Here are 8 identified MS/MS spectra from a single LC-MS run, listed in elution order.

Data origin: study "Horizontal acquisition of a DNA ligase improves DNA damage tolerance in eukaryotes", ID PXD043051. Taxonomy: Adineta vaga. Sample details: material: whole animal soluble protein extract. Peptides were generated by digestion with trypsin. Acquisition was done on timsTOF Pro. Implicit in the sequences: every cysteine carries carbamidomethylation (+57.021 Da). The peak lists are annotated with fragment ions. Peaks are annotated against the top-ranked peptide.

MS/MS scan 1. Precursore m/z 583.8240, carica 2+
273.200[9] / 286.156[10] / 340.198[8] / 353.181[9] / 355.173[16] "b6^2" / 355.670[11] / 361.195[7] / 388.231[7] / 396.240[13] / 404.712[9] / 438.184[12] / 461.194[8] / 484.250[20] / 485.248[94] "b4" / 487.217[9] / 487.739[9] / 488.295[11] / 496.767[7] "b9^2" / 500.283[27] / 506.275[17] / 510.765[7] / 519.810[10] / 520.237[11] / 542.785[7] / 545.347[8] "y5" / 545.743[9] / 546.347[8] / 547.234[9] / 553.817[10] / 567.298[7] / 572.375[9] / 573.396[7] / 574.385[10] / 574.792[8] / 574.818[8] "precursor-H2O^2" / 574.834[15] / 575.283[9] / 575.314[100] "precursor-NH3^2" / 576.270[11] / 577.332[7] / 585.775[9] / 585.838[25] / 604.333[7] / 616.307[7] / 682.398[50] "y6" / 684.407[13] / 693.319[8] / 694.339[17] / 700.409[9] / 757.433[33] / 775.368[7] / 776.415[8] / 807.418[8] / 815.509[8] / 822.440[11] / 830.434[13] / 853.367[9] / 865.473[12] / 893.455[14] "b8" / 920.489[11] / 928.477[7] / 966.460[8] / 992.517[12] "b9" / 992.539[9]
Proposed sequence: RVNDHSLAVR
ID confidence: 95%
Share of listed intensity explained: 34%
Bonds covered: 5 of 9

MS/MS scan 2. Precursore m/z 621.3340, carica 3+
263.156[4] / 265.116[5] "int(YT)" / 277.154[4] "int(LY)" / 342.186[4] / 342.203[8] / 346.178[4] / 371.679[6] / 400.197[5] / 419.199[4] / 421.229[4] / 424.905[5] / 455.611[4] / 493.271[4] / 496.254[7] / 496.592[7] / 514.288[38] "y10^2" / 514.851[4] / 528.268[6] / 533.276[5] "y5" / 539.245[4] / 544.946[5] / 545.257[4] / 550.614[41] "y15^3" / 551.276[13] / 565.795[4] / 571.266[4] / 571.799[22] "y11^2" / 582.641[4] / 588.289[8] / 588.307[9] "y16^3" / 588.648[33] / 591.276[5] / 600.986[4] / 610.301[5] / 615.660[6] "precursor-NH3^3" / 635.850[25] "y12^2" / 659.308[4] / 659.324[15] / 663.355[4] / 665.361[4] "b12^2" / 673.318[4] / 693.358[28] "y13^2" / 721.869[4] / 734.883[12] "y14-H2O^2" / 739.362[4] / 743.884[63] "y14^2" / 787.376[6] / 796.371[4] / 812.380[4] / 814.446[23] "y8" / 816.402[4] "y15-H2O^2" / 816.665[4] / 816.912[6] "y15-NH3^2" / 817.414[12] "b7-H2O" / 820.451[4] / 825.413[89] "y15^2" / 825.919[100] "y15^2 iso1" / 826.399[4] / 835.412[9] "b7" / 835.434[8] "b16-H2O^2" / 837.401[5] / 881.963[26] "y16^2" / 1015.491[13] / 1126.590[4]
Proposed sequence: VLYTDKDGRPAIAETGR
ID confidence: 99%
Share of listed intensity explained: 68%
Bonds covered: 9 of 16

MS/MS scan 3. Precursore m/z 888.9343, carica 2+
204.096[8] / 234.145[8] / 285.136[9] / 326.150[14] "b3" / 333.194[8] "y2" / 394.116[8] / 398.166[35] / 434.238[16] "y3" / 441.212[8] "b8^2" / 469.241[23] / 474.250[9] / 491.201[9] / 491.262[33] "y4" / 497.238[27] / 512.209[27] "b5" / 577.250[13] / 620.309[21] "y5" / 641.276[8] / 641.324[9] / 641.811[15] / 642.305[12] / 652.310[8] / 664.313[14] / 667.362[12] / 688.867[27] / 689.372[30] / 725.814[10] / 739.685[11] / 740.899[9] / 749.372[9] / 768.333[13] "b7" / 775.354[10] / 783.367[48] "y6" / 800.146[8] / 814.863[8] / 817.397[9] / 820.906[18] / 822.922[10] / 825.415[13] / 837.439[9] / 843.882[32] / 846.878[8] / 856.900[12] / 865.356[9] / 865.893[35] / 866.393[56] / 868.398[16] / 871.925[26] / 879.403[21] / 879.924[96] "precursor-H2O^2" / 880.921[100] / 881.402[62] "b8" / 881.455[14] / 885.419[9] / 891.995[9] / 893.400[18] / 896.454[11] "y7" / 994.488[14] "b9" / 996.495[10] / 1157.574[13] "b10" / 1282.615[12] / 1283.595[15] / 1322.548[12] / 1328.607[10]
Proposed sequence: HTSADQQLIYEGTWK
ID confidence: 99%
Share of listed intensity explained: 32%
Bonds covered: 9 of 14

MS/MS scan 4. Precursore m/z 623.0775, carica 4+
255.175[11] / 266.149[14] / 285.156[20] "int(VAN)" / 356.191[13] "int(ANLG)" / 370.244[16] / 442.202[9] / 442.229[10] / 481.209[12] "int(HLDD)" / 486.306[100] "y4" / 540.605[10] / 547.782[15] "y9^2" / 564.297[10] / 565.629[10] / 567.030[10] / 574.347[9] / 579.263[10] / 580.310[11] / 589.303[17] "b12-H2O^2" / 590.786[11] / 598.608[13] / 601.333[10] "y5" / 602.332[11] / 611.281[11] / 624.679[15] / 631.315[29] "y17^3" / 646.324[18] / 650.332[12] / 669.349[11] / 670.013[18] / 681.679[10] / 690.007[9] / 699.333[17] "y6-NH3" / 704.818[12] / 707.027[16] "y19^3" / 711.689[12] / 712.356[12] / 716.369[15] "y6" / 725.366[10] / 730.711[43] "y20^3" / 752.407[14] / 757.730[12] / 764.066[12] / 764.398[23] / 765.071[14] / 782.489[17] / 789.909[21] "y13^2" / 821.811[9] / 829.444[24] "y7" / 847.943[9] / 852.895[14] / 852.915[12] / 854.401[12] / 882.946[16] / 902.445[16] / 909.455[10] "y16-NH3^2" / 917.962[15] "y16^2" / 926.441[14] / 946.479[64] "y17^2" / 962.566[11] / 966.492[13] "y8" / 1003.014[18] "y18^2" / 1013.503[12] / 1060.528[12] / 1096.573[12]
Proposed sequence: SLVANLGAANHFTVQHLDDPKNK
ID confidence: 99%
Share of listed intensity explained: 46%
Bonds covered: 12 of 22

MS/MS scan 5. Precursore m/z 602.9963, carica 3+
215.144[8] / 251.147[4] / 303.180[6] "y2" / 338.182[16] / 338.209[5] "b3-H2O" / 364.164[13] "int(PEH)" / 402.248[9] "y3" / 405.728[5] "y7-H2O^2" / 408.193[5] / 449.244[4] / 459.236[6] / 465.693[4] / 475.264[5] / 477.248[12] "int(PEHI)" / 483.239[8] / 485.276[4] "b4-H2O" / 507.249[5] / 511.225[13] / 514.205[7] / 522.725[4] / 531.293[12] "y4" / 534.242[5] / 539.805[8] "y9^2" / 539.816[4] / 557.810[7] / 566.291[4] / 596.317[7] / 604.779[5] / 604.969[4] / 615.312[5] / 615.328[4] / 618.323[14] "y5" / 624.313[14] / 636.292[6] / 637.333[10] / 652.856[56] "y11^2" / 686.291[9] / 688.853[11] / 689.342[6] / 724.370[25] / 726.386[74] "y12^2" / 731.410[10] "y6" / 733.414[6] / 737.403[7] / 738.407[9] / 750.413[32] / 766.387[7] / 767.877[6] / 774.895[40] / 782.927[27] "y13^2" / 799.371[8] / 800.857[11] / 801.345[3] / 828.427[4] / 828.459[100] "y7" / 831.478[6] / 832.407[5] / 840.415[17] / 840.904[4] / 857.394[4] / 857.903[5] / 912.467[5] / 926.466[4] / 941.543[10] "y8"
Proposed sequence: EIIFPEHIPLSEVQR
ID confidence: 99%
Share of listed intensity explained: 48%
Bonds covered: 11 of 14

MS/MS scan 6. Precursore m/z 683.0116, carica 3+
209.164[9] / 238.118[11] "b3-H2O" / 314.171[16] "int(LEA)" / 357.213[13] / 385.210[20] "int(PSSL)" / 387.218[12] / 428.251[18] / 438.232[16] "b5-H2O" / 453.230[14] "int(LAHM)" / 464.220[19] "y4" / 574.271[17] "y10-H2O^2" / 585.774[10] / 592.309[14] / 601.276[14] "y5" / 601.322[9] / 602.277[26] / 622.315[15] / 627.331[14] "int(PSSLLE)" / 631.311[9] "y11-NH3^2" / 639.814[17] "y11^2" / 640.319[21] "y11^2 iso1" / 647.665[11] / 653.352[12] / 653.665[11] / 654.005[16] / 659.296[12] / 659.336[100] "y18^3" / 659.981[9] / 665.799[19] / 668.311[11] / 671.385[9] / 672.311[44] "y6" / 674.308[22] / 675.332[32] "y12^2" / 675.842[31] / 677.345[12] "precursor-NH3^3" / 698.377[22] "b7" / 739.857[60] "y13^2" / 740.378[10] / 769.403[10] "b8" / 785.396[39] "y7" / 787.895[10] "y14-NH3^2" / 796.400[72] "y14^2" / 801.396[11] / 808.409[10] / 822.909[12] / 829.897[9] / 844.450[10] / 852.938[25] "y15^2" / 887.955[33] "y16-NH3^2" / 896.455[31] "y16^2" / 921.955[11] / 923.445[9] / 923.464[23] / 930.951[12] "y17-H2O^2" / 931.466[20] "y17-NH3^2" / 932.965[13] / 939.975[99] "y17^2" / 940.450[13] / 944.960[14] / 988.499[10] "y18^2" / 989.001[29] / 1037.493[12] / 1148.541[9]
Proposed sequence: APSSLLEALENHLAHMEGK
ID confidence: 99%
Share of listed intensity explained: 63%
Bonds covered: 12 of 18

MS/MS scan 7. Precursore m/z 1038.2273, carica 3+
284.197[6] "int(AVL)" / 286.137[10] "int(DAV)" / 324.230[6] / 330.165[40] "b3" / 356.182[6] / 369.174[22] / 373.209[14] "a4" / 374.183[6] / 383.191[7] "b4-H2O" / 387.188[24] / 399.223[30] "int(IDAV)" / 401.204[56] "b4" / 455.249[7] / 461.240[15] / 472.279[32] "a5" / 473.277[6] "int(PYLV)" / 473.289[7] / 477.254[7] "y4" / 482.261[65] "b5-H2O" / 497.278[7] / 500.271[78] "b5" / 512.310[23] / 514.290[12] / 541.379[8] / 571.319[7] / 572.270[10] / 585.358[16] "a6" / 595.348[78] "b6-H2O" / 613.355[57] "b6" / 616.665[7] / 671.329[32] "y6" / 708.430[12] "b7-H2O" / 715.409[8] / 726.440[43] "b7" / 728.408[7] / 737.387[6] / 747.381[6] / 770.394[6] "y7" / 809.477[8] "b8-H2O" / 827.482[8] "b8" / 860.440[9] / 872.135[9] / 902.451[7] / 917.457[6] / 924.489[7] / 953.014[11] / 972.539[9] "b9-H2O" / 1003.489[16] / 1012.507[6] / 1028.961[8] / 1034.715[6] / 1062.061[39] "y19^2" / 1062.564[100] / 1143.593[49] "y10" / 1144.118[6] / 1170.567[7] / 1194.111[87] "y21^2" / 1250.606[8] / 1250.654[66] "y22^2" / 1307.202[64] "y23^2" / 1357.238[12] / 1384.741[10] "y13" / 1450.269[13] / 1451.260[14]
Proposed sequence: TIDAVLITYPDIYHLGALPYLVGHCGLK
ID confidence: 90%
Share of listed intensity explained: 68%
Bonds covered: 12 of 27

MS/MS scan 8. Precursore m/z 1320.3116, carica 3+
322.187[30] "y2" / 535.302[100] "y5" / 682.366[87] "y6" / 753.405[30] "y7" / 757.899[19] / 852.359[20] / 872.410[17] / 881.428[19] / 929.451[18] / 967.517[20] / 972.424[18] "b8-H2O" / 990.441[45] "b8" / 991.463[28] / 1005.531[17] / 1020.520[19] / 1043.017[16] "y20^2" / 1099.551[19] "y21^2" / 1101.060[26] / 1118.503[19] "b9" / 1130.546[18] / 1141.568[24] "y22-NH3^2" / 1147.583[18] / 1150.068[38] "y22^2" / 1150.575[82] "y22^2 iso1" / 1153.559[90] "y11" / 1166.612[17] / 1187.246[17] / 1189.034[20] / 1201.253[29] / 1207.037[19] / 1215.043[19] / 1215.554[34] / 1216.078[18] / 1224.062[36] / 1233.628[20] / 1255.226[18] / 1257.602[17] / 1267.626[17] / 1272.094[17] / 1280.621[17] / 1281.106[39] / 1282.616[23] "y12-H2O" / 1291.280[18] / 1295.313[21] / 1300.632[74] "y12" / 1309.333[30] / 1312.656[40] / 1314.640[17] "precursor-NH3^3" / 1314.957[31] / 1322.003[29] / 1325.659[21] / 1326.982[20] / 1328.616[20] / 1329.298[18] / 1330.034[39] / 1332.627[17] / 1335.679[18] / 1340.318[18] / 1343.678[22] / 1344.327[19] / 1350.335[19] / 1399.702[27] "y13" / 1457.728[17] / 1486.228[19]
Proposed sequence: EMNLCQTIQNSLDITLGNDNTAIVFGEDVAFGGVFR
ID confidence: 90%
Share of listed intensity explained: 42%
Bonds covered: 12 of 35